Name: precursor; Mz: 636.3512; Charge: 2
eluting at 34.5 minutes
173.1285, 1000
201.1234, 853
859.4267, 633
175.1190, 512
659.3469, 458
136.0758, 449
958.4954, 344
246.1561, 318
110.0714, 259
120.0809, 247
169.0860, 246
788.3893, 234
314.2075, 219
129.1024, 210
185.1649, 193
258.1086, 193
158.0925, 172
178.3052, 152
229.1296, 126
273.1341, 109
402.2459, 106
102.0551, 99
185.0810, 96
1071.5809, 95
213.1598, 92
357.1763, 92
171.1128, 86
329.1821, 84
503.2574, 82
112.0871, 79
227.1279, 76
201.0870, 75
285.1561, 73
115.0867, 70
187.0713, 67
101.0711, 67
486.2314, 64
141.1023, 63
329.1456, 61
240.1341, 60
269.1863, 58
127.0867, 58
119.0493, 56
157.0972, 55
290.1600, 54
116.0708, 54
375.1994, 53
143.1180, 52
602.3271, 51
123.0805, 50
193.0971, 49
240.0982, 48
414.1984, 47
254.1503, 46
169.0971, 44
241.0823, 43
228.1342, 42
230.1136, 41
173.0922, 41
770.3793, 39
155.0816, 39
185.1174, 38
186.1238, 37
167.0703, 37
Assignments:
- y1 +R, 175.1190
- y2 +A, 246.1561
- y3 +E, 375.1994
- y4 +Q, 503.2574
- y5 +V, 602.3271
- y6 +G, 659.3469
- y7 +E, 788.3893
- y8 +A, 859.4267
- y9 +V, 958.4954
- y10 +L, 1071.5809
- b2 +SL, 201.1234
- b3 +L, 314.2075
- y1-NH3, 158.0925
- y2-NH3, 229.1296
- y4-NH3, 486.2314
- y7-H2O, 770.3793
- a2, 173.1285
- int. GV-CO, 129.1024
- int. VA-CO, 143.1180
- int. GV, 157.0972
- int. VA, 171.1128
- int. AE-CO, 173.0922
- int. LV-CO, 185.1649
- int. EG, 187.0713
- int. AE, 201.0870
- int. LV, 213.1598
- int. VQ, 228.1342
- int. QE-CO, 230.1136
- int. QE-H2O, 240.0982
- int. QE, 258.1086
- int. GVQ, 285.1561
- int. QEA, 329.1456
- int. VQE, 357.1763
- int. EGVQ, 414.1984
- Q immonium, 101.0711
- E immonium, 102.0551
- R-NH3 immonium, 112.0871
Peptide call: SLLVAEGVQEAR [0.99]
Molecular formula: C54H94N16O19
Precursor mass error: -0.2 ppm
Intensity explained: 72%
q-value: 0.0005
Organism: Scylla paramamosain
Residues whose order the peaks leave open: S1-L2

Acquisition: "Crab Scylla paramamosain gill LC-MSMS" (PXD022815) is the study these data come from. Species: Scylla paramamosain. Gill proteins extracted with 8 M urea and sonication, cleaned up, separated by SDS-PAGE in five fractions, in-gel trypsin digestion, fractions pooled; C18 nanoLC with 194 min gradient on Orbitrap Fusion Lumos, DDA HCD; MaxQuant LFQ. Proteins were digested with trypsin. Spectra were acquired by HCD fragmentation; the instrument was Orbitrap Fusion Lumos.